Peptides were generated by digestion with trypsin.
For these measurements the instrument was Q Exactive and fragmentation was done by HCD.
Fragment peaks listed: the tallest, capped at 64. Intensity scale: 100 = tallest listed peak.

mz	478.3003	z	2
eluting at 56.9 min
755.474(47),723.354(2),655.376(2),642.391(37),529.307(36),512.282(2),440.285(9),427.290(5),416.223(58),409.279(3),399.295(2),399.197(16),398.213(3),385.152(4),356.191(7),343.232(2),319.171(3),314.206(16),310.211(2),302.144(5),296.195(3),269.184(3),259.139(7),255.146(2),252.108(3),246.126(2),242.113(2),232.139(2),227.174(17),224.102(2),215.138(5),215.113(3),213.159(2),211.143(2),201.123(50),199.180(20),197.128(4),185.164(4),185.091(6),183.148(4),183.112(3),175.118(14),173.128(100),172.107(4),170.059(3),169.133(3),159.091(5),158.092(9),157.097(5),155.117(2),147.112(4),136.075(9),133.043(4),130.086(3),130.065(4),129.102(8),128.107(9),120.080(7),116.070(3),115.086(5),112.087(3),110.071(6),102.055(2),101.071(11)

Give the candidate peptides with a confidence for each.
TVILLPSGR (very high, 99%)

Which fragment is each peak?
m/z 173.128: a2+
m/z 416.223: y4+
m/z 201.123: b2+
m/z 755.474: y7+
m/z 642.391: y6+
m/z 529.307: y5+
m/z 199.180: internal IL-CO
m/z 227.174: internal IL
m/z 399.197: y4-NH3+
m/z 314.206: b3+
m/z 175.118: y1+
m/z 158.092: y1-NH3+
m/z 185.091: internal PS
m/z 157.097: internal PS-CO
m/z 427.290: b4+
m/z 302.144: y3-NH3+
m/z 185.164: internal VI-CO
m/z 183.148: internal LP-CO
m/z 215.113: y2-NH3+
m/z 112.087: imm R-NH3
m/z 319.171: y3+
m/z 183.112: b2-H2O+
m/z 398.213: y4-H2O+
m/z 296.195: b3-H2O+
m/z 409.279: b4-H2O+
m/z 211.143: internal LP
m/z 242.113: internal PSG
m/z 213.159: internal VI
m/z 399.295: a4+
m/z 232.139: y2+
m/z 224.102: internal PSG-H2O
m/z 512.282: y5-NH3+